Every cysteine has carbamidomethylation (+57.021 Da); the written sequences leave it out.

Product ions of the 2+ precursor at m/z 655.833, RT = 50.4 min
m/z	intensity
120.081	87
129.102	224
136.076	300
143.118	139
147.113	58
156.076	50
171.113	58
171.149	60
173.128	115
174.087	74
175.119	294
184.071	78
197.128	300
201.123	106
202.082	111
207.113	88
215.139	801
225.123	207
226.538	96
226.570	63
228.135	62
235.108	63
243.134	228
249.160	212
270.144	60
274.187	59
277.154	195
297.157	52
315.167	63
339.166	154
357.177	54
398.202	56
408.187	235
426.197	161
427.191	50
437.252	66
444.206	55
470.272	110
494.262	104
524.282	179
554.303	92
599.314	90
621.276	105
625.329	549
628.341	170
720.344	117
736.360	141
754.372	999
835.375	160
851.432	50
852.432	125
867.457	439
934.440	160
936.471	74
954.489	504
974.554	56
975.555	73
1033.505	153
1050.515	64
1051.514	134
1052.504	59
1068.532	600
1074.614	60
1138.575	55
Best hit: ELNSLETSYVR (very strong)
Monoisotopic mass: 1309.6514 Da | Explained intensity: 64% | Backbone bonds with an ion: 9 of 10 | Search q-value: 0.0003 | Taxon: Fervidobacterium pennivorans | Precursor neutral mass: 1309.651 Da | Residues the ladder does not order: E1-L2
Assignments: 754.372 [y6]; 215.139 [a2]; 1068.532 [y9]; 625.329 [y5]; 954.489 [y8]; 867.457 [y7]; 136.076 [imm Y]; 175.119 [y1]; 243.134 [b2]; 225.123 [b2-18]; 524.282 [y4]; 426.197 [b4-18]; 339.166 [b3-18]; 736.360 [y6-18]; 1051.514 [y9-17]; 173.128 [SL-28 internal]; 202.082 [NS internal]; 201.123 [SL internal]; 184.071 [NS-18 internal]; 936.471 [y8-18]; 174.087 [NS-28 internal]; 437.252 [y3]; 1050.515 [y9-18]; 315.167 [LNS internal]; 228.135 [LN internal]; 274.187 [y2]; 444.206 [b4]; 357.177 [b3]; 297.157 [LNS-18 internal]

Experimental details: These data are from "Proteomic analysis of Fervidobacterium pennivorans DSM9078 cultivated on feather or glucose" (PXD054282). This sample is of Fervidobacterium pennivorans DSM 9078 origin. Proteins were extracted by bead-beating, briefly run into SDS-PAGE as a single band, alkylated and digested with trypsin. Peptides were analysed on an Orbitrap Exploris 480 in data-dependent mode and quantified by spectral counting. Sample conditions: strain: DSM 9078; genome: CP003260. The digest was prepared with trypsin. Run on Orbitrap Exploris 480.